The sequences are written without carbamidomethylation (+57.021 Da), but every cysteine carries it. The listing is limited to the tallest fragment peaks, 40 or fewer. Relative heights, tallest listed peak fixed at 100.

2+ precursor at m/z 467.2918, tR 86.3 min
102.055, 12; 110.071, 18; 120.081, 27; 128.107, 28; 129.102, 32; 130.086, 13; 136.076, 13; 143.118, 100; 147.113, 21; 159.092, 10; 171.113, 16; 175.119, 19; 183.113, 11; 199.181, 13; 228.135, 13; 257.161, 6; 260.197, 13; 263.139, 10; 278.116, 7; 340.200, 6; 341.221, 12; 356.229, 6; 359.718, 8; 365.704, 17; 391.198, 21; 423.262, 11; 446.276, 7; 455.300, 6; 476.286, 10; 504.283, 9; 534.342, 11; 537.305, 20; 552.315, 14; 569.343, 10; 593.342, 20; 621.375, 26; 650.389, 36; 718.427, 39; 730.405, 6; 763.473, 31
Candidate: GIILNYLK, 99%
Backbone bonds with an ion: 6 of 7; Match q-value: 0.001; From protein: Mitochondrial-processing peptidase subunit alpha (A0A8R1WLH5); Position in protein: 242-249; Protein's organism: Bombyx mori; Observed mass: 932.569 Da; Order not fixed by the main ion series: G1-I2
Ion assignments: [(147.113, "y(1)"), (260.197, "y(2)"), (423.262, "y(3)"), (537.305, "y(4)"), (650.389, "y(5)"), (763.473, "y(6)"), (171.113, "b(2)"), (129.102, "y(1)-H2O"), (130.086, "y(1)-NH3"), (143.118, "a(2)"), (341.221, "internal ILN"), (391.198, "internal LNY"), (504.283, "internal ILNY"), (136.076, "immonium Y")]
Looks chimeric with: KQVVNIPSFIVR (3+), giving y(1) 175.119, b(2) 257.161, b(3) 356.229, b(4) 455.300, y(4) 534.342, b(5) 569.343, y(5) 621.375, y(6) 718.427

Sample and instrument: Sample: Bombyx mori. Sample details: material: whole animal; time: pupa, day 3 post-pupation; stage: pupa. Cleavage enzyme: trypsin. The instrument was Orbitrap Exploris 480, and the fragmentation method was HCD.